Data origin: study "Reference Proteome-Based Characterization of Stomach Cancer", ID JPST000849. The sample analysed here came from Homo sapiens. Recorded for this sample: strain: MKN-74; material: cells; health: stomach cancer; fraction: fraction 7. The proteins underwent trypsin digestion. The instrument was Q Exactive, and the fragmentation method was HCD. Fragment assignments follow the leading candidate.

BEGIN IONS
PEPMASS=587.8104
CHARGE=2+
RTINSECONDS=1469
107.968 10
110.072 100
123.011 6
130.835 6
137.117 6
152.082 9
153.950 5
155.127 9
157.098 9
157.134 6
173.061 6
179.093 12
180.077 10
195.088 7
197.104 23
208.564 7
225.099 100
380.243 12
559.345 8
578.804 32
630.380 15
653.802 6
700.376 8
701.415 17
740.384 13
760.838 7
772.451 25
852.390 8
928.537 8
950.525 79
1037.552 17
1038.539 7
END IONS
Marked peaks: y6 (740.38), y8 +PL (950.53), y9 +S (1037.55), b2 +HS (225.10), a2 (197.10), prec-18(2+) (578.80), imm H (110.07)
Suggested sequence: HSPLHFRPPS - fairly confident
Elemental formula: C54H79N17O13
Precursor mass error: +1.6 ppm
Intensity explained: 61%
Source protein: Isoform 3 of Ribonuclease P protein subunit p21 (RPP21, Q9H633-3)
Position in protein: 135-144
Residues whose order the peaks leave open: P3-L4, H5-S10